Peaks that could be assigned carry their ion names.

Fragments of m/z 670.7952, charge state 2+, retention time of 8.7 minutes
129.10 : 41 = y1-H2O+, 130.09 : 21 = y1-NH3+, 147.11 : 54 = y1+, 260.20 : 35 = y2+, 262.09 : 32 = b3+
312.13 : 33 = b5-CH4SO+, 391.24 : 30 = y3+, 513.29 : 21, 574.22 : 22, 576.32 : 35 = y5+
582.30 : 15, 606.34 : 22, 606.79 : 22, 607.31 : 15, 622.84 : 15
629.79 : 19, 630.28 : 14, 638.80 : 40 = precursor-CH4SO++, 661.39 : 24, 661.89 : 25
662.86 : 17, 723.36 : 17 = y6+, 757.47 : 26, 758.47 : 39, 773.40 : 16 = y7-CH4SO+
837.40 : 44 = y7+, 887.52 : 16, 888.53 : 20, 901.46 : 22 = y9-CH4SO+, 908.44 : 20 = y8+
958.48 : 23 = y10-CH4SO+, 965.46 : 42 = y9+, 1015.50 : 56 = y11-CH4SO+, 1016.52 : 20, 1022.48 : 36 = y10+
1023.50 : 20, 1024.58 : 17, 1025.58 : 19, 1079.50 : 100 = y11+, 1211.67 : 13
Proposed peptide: GGM(ox)GGGANM(ox)GQMLK, 0.99
Modified residues: oxidation on M3 and oxidation on M9 | Chemical formula: C51H89N17O19S3 | Monoisotopic mass: 1339.5683 Da | Mass error: +5.6 ppm | Intensity explained: 62% | Observed mass: 1339.576 Da

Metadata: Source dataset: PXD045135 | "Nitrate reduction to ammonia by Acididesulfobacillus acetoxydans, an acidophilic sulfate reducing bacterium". Taxon: Acididesulfobacillus acetoxydans. Conditions of this sample: strain: DSM 29876; material: cells; medium: anoxic basal medium with glycerol and yeast extract; time: mid-exponential phase; treatment: sulfate as electron acceptor (20 mM sulfate). Digestion was done with trypsin. Acquired on Orbitrap Exploris 480 with HCD.